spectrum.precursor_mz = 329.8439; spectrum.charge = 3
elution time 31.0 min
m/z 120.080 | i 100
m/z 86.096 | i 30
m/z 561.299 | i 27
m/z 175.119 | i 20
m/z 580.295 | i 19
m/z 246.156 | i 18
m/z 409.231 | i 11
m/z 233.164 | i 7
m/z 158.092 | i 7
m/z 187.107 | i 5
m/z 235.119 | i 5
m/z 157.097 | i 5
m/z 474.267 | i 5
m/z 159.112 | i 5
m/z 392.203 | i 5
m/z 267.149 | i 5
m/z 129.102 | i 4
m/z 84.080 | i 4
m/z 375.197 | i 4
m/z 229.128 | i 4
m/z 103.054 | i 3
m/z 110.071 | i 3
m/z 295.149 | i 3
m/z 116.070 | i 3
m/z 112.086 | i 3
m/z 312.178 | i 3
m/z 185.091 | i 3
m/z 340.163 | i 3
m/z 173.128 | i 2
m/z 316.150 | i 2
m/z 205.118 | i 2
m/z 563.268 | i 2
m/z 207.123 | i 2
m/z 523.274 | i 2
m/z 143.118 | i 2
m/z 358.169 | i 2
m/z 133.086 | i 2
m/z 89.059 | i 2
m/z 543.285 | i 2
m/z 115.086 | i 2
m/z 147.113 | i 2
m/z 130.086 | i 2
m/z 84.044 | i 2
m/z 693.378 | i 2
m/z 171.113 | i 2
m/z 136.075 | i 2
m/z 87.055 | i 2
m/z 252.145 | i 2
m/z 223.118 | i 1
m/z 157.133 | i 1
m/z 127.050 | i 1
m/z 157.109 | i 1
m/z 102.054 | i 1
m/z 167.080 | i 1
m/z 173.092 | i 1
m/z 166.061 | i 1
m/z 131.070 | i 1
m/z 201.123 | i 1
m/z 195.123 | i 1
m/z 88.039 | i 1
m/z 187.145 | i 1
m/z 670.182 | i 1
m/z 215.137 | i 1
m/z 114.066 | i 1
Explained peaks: 175.119: y1; 312.178: y2; 409.231: y3; 205.118: y3++; 523.274: y4; 580.295: y5; 693.378: y6; 157.109: y1-H2O; 158.092: y1-NH3; 392.203: y3-NH3; 563.268: y5-NH3; 267.149: a2; 143.118: int. IG-CO; 171.113: int. IG; 207.123: int. PH-CO; 235.119: int. PH; 86.096: Imm-L/I; 87.055: Imm-N; 110.071: Imm-H; 112.086: Imm-R-NH3; 120.080: Imm-F
Proposed peptides:
* FFIGNPHR (confidence 99%)
Modifications: none
Calculated mass: 986.5086 Da
Bonds covered: 6 of 7
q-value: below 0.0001
Organism: Toxoplasma gondii

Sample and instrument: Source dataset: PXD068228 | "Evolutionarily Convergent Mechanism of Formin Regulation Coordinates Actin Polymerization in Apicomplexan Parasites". Derived from Toxoplasma gondii ME49. Recorded for this sample: strain: ME49; extract: in-gel tryptic digest. The proteins underwent trypsin digestion. The mass spectrometer was Orbitrap Eclipse.